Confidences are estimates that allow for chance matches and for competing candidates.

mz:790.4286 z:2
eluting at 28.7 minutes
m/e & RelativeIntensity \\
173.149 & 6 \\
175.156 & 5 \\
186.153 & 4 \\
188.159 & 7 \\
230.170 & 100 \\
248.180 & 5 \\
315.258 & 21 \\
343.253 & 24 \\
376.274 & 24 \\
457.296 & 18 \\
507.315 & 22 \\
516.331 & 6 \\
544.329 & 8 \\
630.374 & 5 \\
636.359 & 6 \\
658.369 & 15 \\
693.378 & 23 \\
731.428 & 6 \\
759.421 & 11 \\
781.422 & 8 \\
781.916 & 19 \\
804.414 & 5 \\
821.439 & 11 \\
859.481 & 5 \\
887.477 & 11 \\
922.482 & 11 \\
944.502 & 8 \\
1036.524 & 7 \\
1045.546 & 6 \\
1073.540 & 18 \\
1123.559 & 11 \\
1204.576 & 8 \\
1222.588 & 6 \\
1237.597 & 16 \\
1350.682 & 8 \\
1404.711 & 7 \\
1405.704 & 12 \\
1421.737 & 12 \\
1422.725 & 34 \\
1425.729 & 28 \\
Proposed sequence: (tmt)-LNSNTQGEMK(tmt) [very high]
PTMs: a TMT 6/10/11-plex tag on the N-terminus and a TMT 6/10/11-plex tag on K10
Chemical formula: C60[13C]8H116N16[15N]2O22S
Mass error: -0.9 ppm
Matched intensity: 76%
Backbone bonds with an ion: 9 of 9
Residues whose order the peaks leave open: none
Marked peaks:
mz,ion
376.274,y1+
507.315,y2+
636.359,y3+
693.378,y4+
821.439,y5+
922.482,y6+
1036.524,y7+
1123.559,y8+
1237.597,y9+
343.253,b1+
457.296,b2+
544.329,b3+
658.369,b4+
759.421,b5+
887.477,b6+
944.502,b7+
1073.540,b8+
1204.576,b9+
804.414,y5-NH3+
315.258,a1+
516.331,a3+
630.374,a4+
731.428,a5+
859.481,a6+
1045.546,a8+
781.422,precursor-H2O++
781.916,precursor-NH3++
230.170,whole tag

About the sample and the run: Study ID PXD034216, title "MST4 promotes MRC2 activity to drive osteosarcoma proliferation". Taxonomy: Homo sapiens. The sample: strain: SaOS-2; material: osteosarcoma cells; tmt mix: MST4 overexpression and empty vector control, three replicates each. The proteins were cleaved with trypsin. Mass spectrometer Orbitrap Fusion, fragmentation HCD.